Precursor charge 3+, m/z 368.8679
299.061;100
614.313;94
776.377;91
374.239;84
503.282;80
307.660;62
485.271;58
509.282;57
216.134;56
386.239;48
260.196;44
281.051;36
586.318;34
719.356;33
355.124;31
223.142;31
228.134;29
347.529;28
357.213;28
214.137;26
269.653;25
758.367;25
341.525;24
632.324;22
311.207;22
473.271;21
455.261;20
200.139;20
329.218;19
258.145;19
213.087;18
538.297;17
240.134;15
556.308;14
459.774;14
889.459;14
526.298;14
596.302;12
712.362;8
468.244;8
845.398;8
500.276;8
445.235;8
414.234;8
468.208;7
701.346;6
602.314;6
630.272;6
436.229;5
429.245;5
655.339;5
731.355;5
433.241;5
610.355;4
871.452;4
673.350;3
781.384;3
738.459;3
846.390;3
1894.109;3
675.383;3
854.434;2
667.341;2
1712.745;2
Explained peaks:
260.196 → y2
374.239 → y3
503.282 → y4
632.324 → y5
719.356 → y6
776.377 → y7
889.459 → y8
445.235 → y8^2
509.282 → y9^2
216.134 → b2
329.218 → b3
386.239 → b4
473.271 → b5
602.314 → b6
731.355 → b7
845.398 → b8
357.213 → y3-NH3
485.271 → y4-H2O
614.313 → y5-H2O
307.660 → y5-H2O^2
701.346 → y6-H2O
758.367 → y7-H2O
871.452 → y8-H2O
436.229 → y8-H2O^2
500.276 → y9-H2O^2
311.207 → b3-H2O
455.261 → b5-H2O
228.134 → b5-H2O^2
240.134 → internal IGS-H2O
258.145 → internal IGS
Best hit: SKIGST(fo)ENLK
Reliability: 90%
Modified residues: formylation on T6
Formula: C46H81N13O18
Backbone bonds with an ion: 8 of 9
Organism: Homo sapiens

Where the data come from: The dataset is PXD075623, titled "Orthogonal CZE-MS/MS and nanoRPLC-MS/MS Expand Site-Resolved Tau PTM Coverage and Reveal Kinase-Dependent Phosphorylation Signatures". The sample material stems from Homo sapiens. Recorded for this sample: material: recombinant tau protein; treatment: GSK3β in vitro phosphorylation; tau isoform: 2N4R. The sample was digested using trypsin. Tandem mass spectra were obtained on Orbitrap Exploris 480 by means of HCD fragmentation.